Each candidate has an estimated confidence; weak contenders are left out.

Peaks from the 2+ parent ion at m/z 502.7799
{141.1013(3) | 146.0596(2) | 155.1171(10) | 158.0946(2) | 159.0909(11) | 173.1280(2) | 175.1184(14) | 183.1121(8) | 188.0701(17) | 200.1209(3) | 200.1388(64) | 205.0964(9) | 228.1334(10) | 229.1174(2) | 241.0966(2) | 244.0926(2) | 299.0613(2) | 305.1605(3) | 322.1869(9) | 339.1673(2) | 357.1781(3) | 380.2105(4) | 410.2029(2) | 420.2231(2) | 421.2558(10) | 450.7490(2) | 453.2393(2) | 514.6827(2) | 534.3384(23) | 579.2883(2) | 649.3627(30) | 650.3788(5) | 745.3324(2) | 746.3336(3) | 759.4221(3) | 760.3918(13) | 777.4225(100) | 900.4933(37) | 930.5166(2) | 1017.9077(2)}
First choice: NIQDLVFR
Reliability: 99%
Mods: none
Molecular formula: C45H73N13O13
Calculated monoisotopic mass: 1003.5451 Da
Mass error: +0.2 ppm
Intensity explained: 68%
Backbone bonds with an ion: 6 of 7
Protein match: Mediator of RNA polymerase II transcription subunit 14 (MED14, O60244)
Position in protein: 594-601
Measured neutral mass: 1003.545 Da
Matched peaks:
ion	m/z
y1-NH3	158.09
y1	175.12
a2	200.14
b2	228.13
DL internal	229.12
QD internal	244.09
y2-NH3	305.16
y2	322.19
b3-NH3	339.17
IQD internal	357.18
y6-H2O++	380.21
y3	421.26
y4	534.34
y5	649.36
y6-NH3	760.39
y6	777.42

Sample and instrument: The sample is from Homo sapiens. Conditions of this sample: strain: HCT116; material: cells; treatment: doxorubicin and biotin; dose: doxorubicin 1 µM; biotin 50 µM; time: 24 h; medium: McCoy's 5A with dialyzed FBS; extract: streptavidin enrichment of biotinylated proteins. Digestion protease: trypsin. The mass spectrometer used for acquisition was Q Exactive. Multiply charged fragments may be listed at their singly charged m/z, since the data were charge-deconvoluted.